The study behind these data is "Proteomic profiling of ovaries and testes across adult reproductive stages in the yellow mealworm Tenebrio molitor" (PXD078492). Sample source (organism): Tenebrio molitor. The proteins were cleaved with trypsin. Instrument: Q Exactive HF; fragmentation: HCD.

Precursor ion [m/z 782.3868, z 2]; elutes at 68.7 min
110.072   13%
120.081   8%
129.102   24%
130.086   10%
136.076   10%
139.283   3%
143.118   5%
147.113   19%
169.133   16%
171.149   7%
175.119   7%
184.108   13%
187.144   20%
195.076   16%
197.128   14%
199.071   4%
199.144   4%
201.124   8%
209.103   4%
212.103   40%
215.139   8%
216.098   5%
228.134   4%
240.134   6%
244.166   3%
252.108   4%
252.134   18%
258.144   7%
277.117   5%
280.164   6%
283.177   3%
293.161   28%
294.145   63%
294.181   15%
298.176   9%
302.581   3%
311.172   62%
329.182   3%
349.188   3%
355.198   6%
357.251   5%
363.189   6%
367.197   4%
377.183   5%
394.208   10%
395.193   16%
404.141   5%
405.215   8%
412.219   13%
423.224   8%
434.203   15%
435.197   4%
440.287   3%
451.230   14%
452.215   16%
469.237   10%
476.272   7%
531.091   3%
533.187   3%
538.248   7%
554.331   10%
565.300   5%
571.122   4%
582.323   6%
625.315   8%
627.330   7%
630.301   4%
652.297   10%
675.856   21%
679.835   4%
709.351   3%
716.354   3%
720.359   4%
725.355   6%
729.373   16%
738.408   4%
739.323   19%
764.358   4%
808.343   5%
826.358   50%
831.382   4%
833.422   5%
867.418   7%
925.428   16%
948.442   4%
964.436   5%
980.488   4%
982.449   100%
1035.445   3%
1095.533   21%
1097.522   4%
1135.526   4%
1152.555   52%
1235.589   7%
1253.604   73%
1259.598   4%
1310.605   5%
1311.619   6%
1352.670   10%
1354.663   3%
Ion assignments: 147.113 = y1 +K; 294.181 = y2 +F; 423.224 = y3 +E; 538.248 = y4 +D; 652.297 = y5 +N; 739.323 = y6 +S; 826.358 = y7 +S; 925.428 = y8 +V; 982.449 = y9 +G; 1095.533 = y10 +I; 1152.555 = y11 +G; 1253.604 = y12 +T; 1352.670 = y13 +V; 212.103 = b2 +NP; 311.172 = b3 +V; 412.219 = b4 +T; 469.237 = b5 +G; 582.323 = b6 +I; 738.408 = b8 +GV; 129.102 = y1-H2O; 130.086 = y1-NH3; 405.215 = y3-H2O; 808.343 = y7-H2O; 964.436 = y9-H2O; 1135.526 = y11-NH3; 1235.589 = y12-H2O; 716.354 = y14-H2O++; 195.076 = b2-NH3; 293.161 = b3-H2O; 294.145 = b3-NH3; 394.208 = b4-H2O; 395.193 = b4-NH3; 451.230 = b5-H2O; 452.215 = b5-NH3; 565.300 = b6-NH3; 184.108 = a2; 283.177 = a3; 554.331 = a6; 169.133 = int. PV-CO; 197.128 = int. PV; 201.124 = int. VT; 228.134 = int. GIG; 240.134 = int. VTG-H2O; 258.144 = int. VTG; 277.117 = int. EF; 280.164 = int. PVT-H2O; 298.176 = int. PVT; 329.182 = int. TGIG; 355.198 = int. PVTG; 404.141 = int. SSND; 120.081 = imm F
Assignment: NPVTGIGVSSNDEFK
How sure: confident, 99%
Formula: C67H106N18O25; Calculated monoisotopic mass: 1562.7577 Da; Intensity explained: 74%; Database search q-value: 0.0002; Source protein: Microtubule-associated protein Jupiter (GEV33_002597, A0A8J6LEQ0); Organism: Tenebrio molitor; Measured neutral mass: 1562.759 Da